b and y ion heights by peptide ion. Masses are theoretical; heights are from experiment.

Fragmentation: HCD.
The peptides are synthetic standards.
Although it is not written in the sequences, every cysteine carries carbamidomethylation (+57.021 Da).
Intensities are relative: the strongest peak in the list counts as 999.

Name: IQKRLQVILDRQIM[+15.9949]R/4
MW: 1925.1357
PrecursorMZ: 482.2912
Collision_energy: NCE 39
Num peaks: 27
175.12 999 y1
176.12 63 b4^3
242.15 241 b2
263.68 70 b4^2
320.22 25 b5^2
322.15 27 y2
360.20 293 y5^2
384.25 16 b6^2
403.26 17 b10^3
417.72 37 y6^2
435.24 35 y3
474.26 184 y7^2
490.32 21 b8^2
497.98 20 b12^3
519.64 55 y12^3
526.35 140 b4
530.80 109 y8^2
535.67 324 b13^3
562.34 478 y13^3
580.33 81 y9^2
605.02 559 y14^3
644.36 33 y10^2
682.43 43 b11^2
700.91 62 y11^2
746.46 41 b12^2
767.49 29 b6
803.00 41 b13^2

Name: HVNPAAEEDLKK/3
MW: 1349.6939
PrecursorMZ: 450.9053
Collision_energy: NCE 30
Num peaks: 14
147.11 364 y1
224.62 42 b4^2
237.13 70 b2
260.14 106 b5^2
275.21 71 y2
351.18 999 b3
388.29 76 y3
416.72 56 y7^2
503.32 74 y4
519.27 189 b5
590.30 132 b6
632.36 103 y5
761.40 153 y6
832.44 368 y7

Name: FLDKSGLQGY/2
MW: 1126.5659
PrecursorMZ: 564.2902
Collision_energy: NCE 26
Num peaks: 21
182.08 341 y1
239.10 540 y2
261.16 328 b2
367.16 78 y3
376.19 64 b3
381.21 13 b7^2
445.24 97 b8^2
473.75 69 b9^2
480.25 9 y4
490.76 18 y9^2
504.28 31 b4
537.27 13 y5
591.31 32 b5
624.30 39 y6
648.34 39 b6
752.39 104 y7
761.42 225 b7
867.42 999 y8
889.48 386 b8
946.50 162 b9
980.50 171 y9

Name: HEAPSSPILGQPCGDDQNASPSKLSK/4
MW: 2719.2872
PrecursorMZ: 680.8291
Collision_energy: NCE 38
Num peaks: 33
147.11 116 y1
234.14 331 y2
267.11 482 b2
330.21 49 y6^2
338.15 600 b3
347.23 303 y3
353.66 140 b7^2
373.72 25 y7^2
410.20 54 b8^2
435.20 20 b4
466.75 23 b9^2
475.32 124 y4
522.23 56 b5
562.36 86 y5
609.26 999 b6
659.41 762 y6
673.83 27 y13^2
706.32 56 b7
746.44 333 y7
753.85 118 y14^2
802.37 500 y15^2
817.48 174 y8
819.40 938 b8
894.91 24 y17^2
931.52 132 y9
989.51 57 b10
1059.58 73 y10
1117.56 23 b11
1174.61 73 y11
1289.63 34 y12
1346.65 114 y13
1506.69 43 y14
1603.74 78 y15

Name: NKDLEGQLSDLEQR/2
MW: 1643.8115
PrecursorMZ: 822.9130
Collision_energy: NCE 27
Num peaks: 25
175.12 102 y1
243.15 273 b2
303.18 276 y2
358.17 380 b3
432.22 133 y3
471.26 233 b4
545.30 328 y4
600.30 399 b5
657.32 62 b6
660.33 138 y5
747.36 423 y6
765.89 250 y13^2
785.38 146 b7
860.45 392 y7
898.46 185 b8
985.49 48 b9
988.51 159 y8
1045.53 999 y9
1100.52 137 b10
1174.57 568 y10
1213.61 47 b11
1287.65 413 y11
1342.65 130 b12
1402.68 697 y12
1470.71 44 b13

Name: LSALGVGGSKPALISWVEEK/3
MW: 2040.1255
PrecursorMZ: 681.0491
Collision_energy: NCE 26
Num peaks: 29
147.11 59 y1
201.12 254 b2
272.16 277 b3
276.16 64 y2
385.24 114 b4
405.20 42 y3
442.27 59 b5
445.73 11 y7^2
502.28 11 y8^2
504.27 40 y4
541.33 100 b6
576.34 19 b13^2
586.32 97 y10^2
598.36 18 b7
650.37 40 y11^2
690.35 68 y5
693.89 29 y12^2
722.40 104 y13^2
750.91 773 y14^2
777.38 175 y6
800.44 242 y15^2
828.95 999 y16^2
885.49 280 y17^2
890.46 97 y7
921.01 310 y18^2
964.53 281 y19^2
1003.55 21 y8
1151.68 22 b13
1171.64 142 y10